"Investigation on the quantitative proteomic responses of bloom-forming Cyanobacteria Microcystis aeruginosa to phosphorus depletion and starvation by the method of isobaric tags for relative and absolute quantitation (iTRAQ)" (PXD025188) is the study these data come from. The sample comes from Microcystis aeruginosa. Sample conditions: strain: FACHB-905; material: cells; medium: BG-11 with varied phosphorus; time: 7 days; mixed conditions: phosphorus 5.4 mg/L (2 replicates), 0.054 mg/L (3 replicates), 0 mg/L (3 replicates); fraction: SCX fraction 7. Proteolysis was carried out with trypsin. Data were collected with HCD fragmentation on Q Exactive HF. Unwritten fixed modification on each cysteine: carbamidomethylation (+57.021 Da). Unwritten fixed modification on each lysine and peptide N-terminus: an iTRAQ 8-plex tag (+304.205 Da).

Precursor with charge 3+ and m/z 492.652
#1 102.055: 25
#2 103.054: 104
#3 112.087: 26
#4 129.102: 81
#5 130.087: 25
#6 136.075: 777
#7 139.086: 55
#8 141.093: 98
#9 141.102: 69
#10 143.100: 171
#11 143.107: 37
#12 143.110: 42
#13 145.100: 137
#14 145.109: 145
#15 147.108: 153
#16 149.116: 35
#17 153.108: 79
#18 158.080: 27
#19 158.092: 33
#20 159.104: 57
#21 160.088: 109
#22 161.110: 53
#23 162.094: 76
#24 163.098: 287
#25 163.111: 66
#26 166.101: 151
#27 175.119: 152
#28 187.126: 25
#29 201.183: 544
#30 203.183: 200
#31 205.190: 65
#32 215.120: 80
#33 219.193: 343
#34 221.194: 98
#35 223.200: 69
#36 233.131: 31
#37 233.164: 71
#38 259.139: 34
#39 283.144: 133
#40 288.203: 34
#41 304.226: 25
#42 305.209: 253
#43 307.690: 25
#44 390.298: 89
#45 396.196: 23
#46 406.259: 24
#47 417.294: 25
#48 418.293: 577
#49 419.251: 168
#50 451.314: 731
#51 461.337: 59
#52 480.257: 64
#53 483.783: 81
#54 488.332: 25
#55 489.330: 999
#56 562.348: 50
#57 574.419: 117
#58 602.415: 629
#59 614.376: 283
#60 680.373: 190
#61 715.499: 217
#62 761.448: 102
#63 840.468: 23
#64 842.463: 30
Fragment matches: 451.314 y1+ +K, 614.376 y2+ +Y, 307.690 y2++, 761.448 y3+ +F, 418.293 b1+ +I, 489.330 b2+ +A, 602.415 b3+ +L, 715.499 b4+ +L, 390.298 a1+, 461.337 a2+, 574.419 a3+, 136.075 Y immonium, 305.209 tag ion
Peptide call: IALLFYK 0.98
PTMs: only the fixed ones
Monoisotopic mass: 1474.9373 Da
Matched intensity: 51%
Bonds covered: 6 of 6
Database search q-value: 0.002
Protein match: Large ribosomal subunit protein uL2 (rplB, B0JI00)
Observed mass: 1474.934 Da
Order not fixed by the main ion series: none